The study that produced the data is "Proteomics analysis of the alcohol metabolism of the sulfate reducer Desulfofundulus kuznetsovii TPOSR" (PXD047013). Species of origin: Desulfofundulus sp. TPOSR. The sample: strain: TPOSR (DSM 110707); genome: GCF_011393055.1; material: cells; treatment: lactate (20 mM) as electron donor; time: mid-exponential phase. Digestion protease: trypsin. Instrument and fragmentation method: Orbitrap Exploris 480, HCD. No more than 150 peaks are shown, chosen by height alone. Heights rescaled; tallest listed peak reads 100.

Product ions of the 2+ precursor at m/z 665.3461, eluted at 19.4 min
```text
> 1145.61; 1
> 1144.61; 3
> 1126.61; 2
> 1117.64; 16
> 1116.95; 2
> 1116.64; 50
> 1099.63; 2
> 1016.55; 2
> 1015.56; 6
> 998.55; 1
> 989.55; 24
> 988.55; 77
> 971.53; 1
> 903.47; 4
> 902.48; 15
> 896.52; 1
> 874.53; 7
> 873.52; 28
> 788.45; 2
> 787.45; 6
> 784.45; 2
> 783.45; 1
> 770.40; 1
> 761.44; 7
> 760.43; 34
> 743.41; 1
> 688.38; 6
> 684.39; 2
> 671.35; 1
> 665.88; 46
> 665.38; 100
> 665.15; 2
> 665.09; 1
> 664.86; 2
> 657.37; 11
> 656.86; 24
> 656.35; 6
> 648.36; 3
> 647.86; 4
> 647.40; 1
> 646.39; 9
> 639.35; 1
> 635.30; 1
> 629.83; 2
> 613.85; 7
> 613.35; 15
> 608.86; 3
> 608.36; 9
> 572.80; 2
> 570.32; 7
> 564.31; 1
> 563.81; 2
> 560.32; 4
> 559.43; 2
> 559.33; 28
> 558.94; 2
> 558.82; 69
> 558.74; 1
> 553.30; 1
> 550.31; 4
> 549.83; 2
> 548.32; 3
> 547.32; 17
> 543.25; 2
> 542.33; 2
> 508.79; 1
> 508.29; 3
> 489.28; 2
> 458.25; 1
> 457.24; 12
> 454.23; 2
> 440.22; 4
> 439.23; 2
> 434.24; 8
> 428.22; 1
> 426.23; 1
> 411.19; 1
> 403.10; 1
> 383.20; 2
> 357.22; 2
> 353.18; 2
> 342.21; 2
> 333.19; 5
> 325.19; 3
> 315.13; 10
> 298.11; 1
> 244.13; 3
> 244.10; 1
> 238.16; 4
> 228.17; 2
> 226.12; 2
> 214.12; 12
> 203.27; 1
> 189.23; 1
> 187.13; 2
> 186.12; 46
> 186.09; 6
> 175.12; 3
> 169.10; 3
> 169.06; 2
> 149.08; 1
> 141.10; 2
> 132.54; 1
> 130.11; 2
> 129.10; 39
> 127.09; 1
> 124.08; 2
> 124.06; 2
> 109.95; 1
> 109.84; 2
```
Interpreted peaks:
ion	m/z
y4	489.28
y5	560.32
y6	688.38
y7	787.45
y8	902.48
y9	1015.56
y9 2+	508.29
y10	1144.61
y10 2+	572.80
y11 2+	629.83
b2	186.09
b3	315.13
b4	428.22
b5	543.25
y1-H2O	129.10
y6-NH3	671.35
b2-NH3	169.06
b3-NH3	298.11
b4-NH3	411.19
y1-H2O isotope	130.11
y9 2+ isotope	508.79
y7 isotope	788.45
y9 isotope	1016.55
y10 isotope	1145.61
Best hit: ANEIDVQAGREK
Estimated probability: 90%
Competing matches: none
Precursor error: +6.9 ppm
Explained intensity: 13%
Bond coverage: 8 of 11
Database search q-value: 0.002
Protein match: Gamma-glutamyl phosphate reductase (proA, A0A1M6FHS5)
Specificity: one end was not made by the enzyme
Order not shown by the fragments: G9-K12